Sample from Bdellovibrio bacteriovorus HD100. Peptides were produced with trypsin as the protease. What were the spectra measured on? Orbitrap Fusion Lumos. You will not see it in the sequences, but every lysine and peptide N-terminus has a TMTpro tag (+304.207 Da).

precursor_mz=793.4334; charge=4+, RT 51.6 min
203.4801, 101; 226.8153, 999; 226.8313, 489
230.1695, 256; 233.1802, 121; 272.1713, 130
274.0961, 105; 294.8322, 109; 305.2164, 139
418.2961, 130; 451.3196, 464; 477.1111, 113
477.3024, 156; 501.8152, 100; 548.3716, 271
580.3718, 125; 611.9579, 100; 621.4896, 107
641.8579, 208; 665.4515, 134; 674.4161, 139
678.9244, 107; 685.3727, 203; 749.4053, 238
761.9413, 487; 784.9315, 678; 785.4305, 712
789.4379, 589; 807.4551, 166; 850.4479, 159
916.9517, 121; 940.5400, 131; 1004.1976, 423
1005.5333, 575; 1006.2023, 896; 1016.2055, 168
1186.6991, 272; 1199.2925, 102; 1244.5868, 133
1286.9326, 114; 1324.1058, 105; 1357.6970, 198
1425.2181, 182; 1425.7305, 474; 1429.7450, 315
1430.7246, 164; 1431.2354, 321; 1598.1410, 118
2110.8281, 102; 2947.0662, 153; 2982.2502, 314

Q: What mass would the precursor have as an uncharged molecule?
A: In daltons, 3169.704, from (m/z − 1.00728) × 4.

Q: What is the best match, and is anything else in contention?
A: KSEAEESQAMMAEQKEK, probability 0.99

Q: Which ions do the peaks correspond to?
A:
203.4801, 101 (n/a); 226.8153, 999 (n/a); 226.8313, 489 (n/a)
230.1695, 256 (n/a); 233.1802, 121 (n/a); 272.1713, 130 (n/a)
274.0961, 105 (n/a); 294.8322, 109 (n/a); 305.2164, 139 (cleaved tag)
418.2961, 130 (n/a); 451.3196, 464 (y1); 477.1111, 113 (n/a)
477.3024, 156 (b3 2+); 501.8152, 100 (n/a); 548.3716, 271 (n/a)
580.3718, 125 (y2); 611.9579, 100 (n/a); 621.4896, 107 (n/a)
641.8579, 208 (b6 2+); 665.4515, 134 (n/a); 674.4161, 139 (n/a)
678.9244, 107 (n/a); 685.3727, 203 (b7 2+); 749.4053, 238 (b8 2+)
761.9413, 487 (n/a); 784.9315, 678 (b9 2+); 785.4305, 712 (b9 2+ isotope)
789.4379, 589 (n/a); 807.4551, 166 (n/a); 850.4479, 159 (b10 2+)
916.9517, 121 (n/a); 940.5400, 131 (n/a); 1004.1976, 423 (n/a)
1005.5333, 575 (n/a); 1006.2023, 896 (n/a); 1016.2055, 168 (n/a)
1186.6991, 272 (n/a); 1199.2925, 102 (n/a); 1244.5868, 133 (n/a)
1286.9326, 114 (n/a); 1324.1058, 105 (n/a); 1357.6970, 198 (n/a)
1425.2181, 182 (n/a); 1425.7305, 474 (n/a); 1429.7450, 315 (n/a)
1430.7246, 164 (n/a); 1431.2354, 321 (n/a); 1598.1410, 118 (n/a)
2110.8281, 102 (n/a); 2947.0662, 153 (n/a); 2982.2502, 314 (n/a)

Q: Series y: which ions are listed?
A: y1 and y2.

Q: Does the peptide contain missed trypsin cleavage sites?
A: Missed after K1 and K15; count 2.